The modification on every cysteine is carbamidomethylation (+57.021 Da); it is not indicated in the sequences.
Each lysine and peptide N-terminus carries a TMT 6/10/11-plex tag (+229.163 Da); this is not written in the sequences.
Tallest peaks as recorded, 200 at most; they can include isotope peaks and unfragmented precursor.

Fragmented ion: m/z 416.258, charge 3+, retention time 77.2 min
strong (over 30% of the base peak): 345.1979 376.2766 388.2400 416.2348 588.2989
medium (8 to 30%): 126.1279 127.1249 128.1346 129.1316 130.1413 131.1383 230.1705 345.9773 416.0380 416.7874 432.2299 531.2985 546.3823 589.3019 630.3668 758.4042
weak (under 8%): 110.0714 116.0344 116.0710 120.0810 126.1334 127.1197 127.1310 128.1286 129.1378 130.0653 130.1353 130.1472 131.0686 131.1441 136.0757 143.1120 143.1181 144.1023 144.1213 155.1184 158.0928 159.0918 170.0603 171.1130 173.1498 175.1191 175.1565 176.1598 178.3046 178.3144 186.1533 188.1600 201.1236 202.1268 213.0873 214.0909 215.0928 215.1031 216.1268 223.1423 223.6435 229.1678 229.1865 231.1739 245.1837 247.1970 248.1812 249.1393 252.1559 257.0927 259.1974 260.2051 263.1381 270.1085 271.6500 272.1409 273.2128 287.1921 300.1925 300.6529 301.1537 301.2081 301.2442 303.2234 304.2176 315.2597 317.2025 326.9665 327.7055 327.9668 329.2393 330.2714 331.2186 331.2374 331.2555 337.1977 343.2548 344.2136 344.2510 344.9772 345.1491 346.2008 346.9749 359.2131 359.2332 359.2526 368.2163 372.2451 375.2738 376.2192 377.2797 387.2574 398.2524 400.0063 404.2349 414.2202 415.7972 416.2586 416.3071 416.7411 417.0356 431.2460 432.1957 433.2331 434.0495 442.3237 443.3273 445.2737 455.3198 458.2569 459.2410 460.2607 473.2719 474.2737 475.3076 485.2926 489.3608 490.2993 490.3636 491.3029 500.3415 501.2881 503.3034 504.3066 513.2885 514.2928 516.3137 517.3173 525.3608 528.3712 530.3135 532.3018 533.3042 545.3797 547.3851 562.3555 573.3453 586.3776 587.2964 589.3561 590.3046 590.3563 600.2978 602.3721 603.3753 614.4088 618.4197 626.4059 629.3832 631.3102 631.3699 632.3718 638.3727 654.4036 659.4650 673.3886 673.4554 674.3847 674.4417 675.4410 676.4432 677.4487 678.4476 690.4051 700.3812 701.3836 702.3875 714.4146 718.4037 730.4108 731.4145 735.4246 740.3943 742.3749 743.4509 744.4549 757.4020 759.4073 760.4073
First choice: GWDLGIK (65%); GWDIGIK (35%)
Labelled peaks (best match): reporter at 126.1279, reporter at 126.1334, reporter at 127.1197, reporter at 127.1249, reporter at 127.1310, reporter at 128.1286, reporter at 128.1346, reporter at 129.1316, reporter at 129.1378, reporter at 130.1353, reporter at 130.1413, reporter at 130.1472, reporter at 131.1383, reporter at 131.1441, Imm-W at 159.0918, cleaved tag at 230.1705, cleaved tag isotope at 231.1739, y_2++ at 245.1837, a_1 at 259.1974, b_1 at 287.1921, y_1-NH3 at 359.2526, y_1 at 376.2766, y_1 isotope at 377.2797, parent+++ at 416.2586, a_2 at 445.2737, b_2 at 473.2719, b_2 isotope at 474.2737, y_2 at 489.3608, y_2 isotope at 490.3636, y_3-H2O at 528.3712, y_3 at 546.3823, y_3 isotope at 547.3851, b_3 at 588.2989, b_3 isotope at 589.3019, b_3 2nd isotope at 590.3046, y_4 at 659.4650, a_4 at 673.3886, b_4 at 701.3836, b_4 isotope at 702.3875, a_5 at 730.4108, a_5 isotope at 731.4145, b_5-H2O at 740.3943, b_5 at 758.4042, b_5 isotope at 759.4073, b_5 2nd isotope at 760.4073

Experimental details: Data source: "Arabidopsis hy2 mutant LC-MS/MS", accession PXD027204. The specimen is from Arabidopsis thaliana. Sample conditions: strain: Col-4; material: seedlings; genotype: wild type; medium: half-strength Murashige and Skoog, 1% sucrose, agar; fraction: 5. Proteolysis was carried out with trypsin. Instrument: Orbitrap Fusion Lumos; fragmentation: HCD.